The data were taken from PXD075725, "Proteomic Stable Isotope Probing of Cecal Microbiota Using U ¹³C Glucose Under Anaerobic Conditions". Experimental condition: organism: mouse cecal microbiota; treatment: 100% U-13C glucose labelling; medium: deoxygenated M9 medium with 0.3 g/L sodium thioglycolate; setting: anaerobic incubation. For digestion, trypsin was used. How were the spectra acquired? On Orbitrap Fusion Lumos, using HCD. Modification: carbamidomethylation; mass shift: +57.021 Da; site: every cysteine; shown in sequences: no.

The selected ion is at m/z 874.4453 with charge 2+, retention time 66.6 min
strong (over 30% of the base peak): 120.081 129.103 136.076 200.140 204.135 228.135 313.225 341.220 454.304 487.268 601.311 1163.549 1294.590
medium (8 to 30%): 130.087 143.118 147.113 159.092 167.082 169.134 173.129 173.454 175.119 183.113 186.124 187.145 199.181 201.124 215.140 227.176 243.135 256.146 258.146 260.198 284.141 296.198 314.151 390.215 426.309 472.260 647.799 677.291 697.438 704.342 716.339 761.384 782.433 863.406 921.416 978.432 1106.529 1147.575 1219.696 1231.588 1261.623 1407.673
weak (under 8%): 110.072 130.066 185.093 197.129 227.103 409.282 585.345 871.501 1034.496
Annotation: immonium F 120.081; y1-H2O 129.103; y1-NH3 130.087; y1 147.113; immonium W 159.092; y2-H2O 186.124; LI-CO internal 199.181; a3 200.140; y2 204.135; LI internal 227.176; b3 228.135; PW-CO internal 256.146; PW internal 284.141; a4 313.225; b4 341.220; y3 390.215; a5 426.309; b5 454.304; y4 487.268; b6 585.345; y5 601.311; y11 2+ 647.799; y12 2+ 704.342; y6 716.339; y7 863.406; y8 978.432; y9 1106.529; b11 1147.575; y10 1163.549; b12 1261.623; y11 1294.590; y12 1407.673
Suggested sequence: GGLILMGKDFDNPWGK
Est. probability: 0.75
Not ruled out: GGIILMGKDFDNPWGK - 0.25
The I/L forms fit the peaks equally well.
Measured neutral mass: 1746.876 Da